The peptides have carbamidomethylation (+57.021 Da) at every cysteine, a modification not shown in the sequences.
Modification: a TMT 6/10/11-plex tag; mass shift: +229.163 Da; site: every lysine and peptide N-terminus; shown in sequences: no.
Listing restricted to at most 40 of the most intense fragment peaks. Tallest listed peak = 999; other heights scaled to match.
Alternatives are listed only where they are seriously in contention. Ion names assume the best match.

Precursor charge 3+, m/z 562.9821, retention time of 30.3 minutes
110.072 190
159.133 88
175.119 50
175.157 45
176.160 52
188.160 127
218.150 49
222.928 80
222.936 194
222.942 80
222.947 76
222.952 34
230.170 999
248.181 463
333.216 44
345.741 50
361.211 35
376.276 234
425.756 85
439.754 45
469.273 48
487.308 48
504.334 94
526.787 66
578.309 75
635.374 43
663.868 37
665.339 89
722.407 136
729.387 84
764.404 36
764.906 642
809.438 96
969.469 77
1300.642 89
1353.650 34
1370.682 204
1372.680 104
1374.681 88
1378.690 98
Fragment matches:
y1 +K: 376.28
y2 +Q: 504.33
y3 +M: 635.37
y4 +S: 722.41
y5 +S: 809.44
y6 +C: 969.47
y7²⁺ +K: 663.87
b1 +M: 361.21
b3²⁺ +KC: 439.75
b5²⁺ +SS: 526.79
y2-NH3: 487.31
a1: 333.22
whole tag: 230.17
First choice: MKCSSMQK (prob. 0.99)
Molecular formula: C62[13C]12H130N15[15N]3O19S3
Calculated monoisotopic mass: 1685.9235 Da
Mass error: +0.6 ppm
Bonds covered: 7 of 7
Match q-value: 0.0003
Protein: Albumin (Alb, P07724)
Neutral mass: 1685.924 Da
Stretches of unproven order: none

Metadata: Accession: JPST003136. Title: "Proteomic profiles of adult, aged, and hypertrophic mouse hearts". Derived from Mus musculus. The sample: strain: C57BL/6J; material: heart left ventricle. Enzyme: trypsin. Fragmentation: HCD; instrument: Q Exactive.